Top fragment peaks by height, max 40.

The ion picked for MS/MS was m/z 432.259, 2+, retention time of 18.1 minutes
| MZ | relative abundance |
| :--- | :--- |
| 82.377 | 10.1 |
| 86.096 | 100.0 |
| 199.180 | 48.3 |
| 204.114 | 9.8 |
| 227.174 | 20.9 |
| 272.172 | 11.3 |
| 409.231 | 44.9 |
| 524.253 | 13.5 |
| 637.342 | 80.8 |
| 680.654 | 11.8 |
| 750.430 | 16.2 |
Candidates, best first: {"IILDHPR": "99%"}
Mods: none
Formula: C39H66N12O10
Bonds covered: 5 of 6
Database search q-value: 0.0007
Order taken from the database: P6-R7
Labelled peaks: 272.17 is y2, 409.23 is y3, 524.25 is y4, 637.34 is y5, 750.43 is y6, 227.17 is b2, 199.18 is a2, 86.10 is Imm-L/I

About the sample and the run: In terms of species, the sample is from Arabidopsis thaliana. Peptides were generated by digestion with trypsin. Data were collected with HCD fragmentation on Orbitrap Eclipse.